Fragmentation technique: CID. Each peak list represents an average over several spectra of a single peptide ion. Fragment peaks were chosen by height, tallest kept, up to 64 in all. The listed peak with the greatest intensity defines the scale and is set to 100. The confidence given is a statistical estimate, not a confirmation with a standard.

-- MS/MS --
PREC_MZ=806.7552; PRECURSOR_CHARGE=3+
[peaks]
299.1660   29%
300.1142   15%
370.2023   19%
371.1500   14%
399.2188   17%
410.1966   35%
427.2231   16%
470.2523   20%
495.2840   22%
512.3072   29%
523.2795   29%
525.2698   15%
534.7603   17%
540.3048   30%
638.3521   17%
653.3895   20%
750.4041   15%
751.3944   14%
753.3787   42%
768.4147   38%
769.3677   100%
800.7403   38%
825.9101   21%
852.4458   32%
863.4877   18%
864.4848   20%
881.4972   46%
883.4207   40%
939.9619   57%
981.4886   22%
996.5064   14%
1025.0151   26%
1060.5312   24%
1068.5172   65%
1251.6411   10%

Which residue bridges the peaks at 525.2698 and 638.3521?
Peak-to-peak difference 113.0823; matches leucine or isoleucine (L/I), residue mass 113.0841.

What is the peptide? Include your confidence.
- QGLAGIIDIPSDAVSEVDISHGPK (99%)

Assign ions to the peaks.
b3 at 299.1660, internal PSD at 300.1142, b4 at 370.2023, internal PSDA at 371.1500, internal GIID at 399.2188, b5-NH3 at 410.1966, b5 at 427.2231, a6 at 512.3072, b6-NH3 at 523.2795, y5 at 525.2698, y10++ at 534.7603, b6 at 540.3048, y6 at 638.3521, b7 at 653.3895, b8-H2O at 750.4041, b8-NH3 at 751.3944, y7 at 753.3787, b8 at 768.4147, y15++ at 769.3677, parent-H2O+++ at 800.7403, y16++ at 825.9101, y8 at 852.4458, b9-H2O at 863.4877, b9-H2O isotope at 864.4848, b9 at 881.4972, y17++ at 883.4207, y18++ at 939.9619, y9 at 981.4886, y19++ at 996.5064, y20++ at 1025.0151, y21++ at 1060.5312, y10 at 1068.5172, b13 at 1251.6411

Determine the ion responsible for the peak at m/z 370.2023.
The annotation at m/z 370.2023 is b4, which stands for the first 4 residues (QGLA), charge 1+.

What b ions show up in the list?
b3, b4, b5, b6, b7, b8, b9 and b13.